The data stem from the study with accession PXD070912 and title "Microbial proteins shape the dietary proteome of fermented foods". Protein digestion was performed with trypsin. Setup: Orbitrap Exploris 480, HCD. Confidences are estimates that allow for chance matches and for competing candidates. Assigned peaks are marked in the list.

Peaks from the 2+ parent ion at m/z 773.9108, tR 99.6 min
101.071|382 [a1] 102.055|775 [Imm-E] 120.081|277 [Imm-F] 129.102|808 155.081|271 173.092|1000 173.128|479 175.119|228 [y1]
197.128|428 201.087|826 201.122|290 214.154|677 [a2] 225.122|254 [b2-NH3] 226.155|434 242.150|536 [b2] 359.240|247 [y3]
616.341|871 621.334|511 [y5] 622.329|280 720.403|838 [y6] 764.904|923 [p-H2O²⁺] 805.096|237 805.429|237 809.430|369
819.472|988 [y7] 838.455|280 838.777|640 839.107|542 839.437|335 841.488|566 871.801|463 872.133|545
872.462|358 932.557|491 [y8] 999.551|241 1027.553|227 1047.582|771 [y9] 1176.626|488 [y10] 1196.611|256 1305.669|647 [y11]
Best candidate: QLEEN[+0.9840]LVVFDLAR
Reliability: confident, 98%
Modifications: deamidation on N5
Theoretical neutral mass: 1545.8039 Da
Precursor mass error: +2.1 ppm
Explained intensity: 45%
Bond coverage: 9 of 12
Precursor neutral mass: 1545.807 Da